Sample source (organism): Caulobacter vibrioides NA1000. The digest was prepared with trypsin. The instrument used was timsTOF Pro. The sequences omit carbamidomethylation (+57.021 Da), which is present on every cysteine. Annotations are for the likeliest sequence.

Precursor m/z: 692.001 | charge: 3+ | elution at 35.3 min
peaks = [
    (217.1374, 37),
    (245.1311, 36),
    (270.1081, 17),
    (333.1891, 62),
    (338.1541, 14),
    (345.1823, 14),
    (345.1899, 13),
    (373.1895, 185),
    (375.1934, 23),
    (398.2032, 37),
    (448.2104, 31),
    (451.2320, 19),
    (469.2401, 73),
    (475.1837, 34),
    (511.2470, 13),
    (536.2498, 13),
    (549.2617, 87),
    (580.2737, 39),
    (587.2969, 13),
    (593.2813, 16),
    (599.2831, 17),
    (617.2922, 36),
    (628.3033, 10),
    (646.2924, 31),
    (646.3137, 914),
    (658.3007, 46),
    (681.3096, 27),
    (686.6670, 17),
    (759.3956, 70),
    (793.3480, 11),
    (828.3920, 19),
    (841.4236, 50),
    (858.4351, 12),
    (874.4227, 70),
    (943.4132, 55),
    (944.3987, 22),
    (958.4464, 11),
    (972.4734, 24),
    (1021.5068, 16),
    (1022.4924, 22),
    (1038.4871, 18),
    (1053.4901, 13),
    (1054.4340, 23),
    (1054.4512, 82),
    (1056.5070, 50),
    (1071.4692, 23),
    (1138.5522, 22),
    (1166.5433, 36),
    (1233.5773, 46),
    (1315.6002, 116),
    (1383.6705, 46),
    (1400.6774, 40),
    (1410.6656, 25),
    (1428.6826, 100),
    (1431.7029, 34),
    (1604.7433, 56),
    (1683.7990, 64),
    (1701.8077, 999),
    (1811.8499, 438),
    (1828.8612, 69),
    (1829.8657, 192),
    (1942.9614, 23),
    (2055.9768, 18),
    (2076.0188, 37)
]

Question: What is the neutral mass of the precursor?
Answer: 2072.981 Da, the result of (m/z minus 1.00728) times 3.

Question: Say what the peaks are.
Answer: 333.19 -> y3 +TGR, 448.21 -> y4 +D, 549.26 -> y5 +T, 646.31 -> y6 +P, 759.40 -> y7 +L, 874.42 -> y8 +D, 1021.51 -> y9 +F, 511.25 -> y9++, 1233.58 -> y11 +PD, 617.29 -> y11++, 1604.74 -> y15, 1701.81 -> y16 +P, 1829.87 -> y17 +Q, 1942.96 -> y18 +L, 245.13 -> b2 +ML, 373.19 -> b3 +Q, 841.42 -> b8, 1053.49 -> b10 +PD, 1315.60 -> b12 +FD, 658.30 -> b12++, 1428.68 -> b13 +L, 628.30 -> y6-H2O, 1683.80 -> y16-H2O, 1811.85 -> y17-H2O, 1410.67 -> b13-H2O, 217.14 -> a2, 345.19 -> a3, 1400.68 -> a13, 270.11 -> internal PGD, 398.20 -> internal PGDK, 469.24 -> internal PGDKA, 475.18 -> internal PDFD

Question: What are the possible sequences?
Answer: MLQPGDKAPDFDLPTDTGR - confident, 99%

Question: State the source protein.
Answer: thioredoxin-dependent peroxiredoxin (CCNA_01947, A0A0H3CAR2), residues 1 to 19.

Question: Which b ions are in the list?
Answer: b2, b3, b8, b10, b12 and b13.

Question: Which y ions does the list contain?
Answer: y3, y4, y5, y6, y7, y8, y9, y11, y15, y16, y17 and y18.

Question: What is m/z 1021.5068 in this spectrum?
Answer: The signal at m/z 1021.5068 is annotated y9: the last 9 residues (FDLPTDTGR), charge 1+.